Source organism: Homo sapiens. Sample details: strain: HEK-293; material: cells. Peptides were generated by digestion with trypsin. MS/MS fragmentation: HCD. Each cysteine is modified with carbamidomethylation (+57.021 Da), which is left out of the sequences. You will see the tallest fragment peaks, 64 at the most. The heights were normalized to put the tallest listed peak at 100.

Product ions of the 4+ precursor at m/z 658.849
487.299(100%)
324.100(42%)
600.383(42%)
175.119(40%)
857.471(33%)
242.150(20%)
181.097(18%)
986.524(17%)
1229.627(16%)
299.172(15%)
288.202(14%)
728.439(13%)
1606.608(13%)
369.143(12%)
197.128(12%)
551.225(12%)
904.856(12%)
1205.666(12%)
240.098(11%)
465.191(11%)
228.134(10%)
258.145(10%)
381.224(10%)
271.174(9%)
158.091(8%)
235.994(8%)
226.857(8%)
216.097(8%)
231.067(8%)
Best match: YCVQLSQIQGLIGSVEEQLAQLR, very likely
Molecular formula: C114H190N32O37S
Monoisotopic mass: 2631.3690 Da
Intensity explained: 75%
Cleavages seen: 10 of 22
Source protein: Keratin, type I cytoskeletal 17 (KRT17, Q04695)
Residues: 335-357
Organism: Homo sapiens
Neutral mass: 2631.367 Da
Order not shown by the fragments: Y1-C2, V3-Q4, L5-I12, G13-V15, A20-Q21
Fragment annotation: 158.091 = y1-NH3 | 175.119 = y1 | 216.097 = int SQ | 228.134 = int VQ | 242.150 = int QL | 258.145 = int IGS | 271.174 = y2-NH3 | 288.202 = y2 | 299.172 = int IQG | 324.100 = b2 | 487.299 = y4 | 551.225 = b4 | 600.383 = y5 | 728.439 = y6 | 857.471 = y7 | 986.524 = y8 | 1229.627 = y11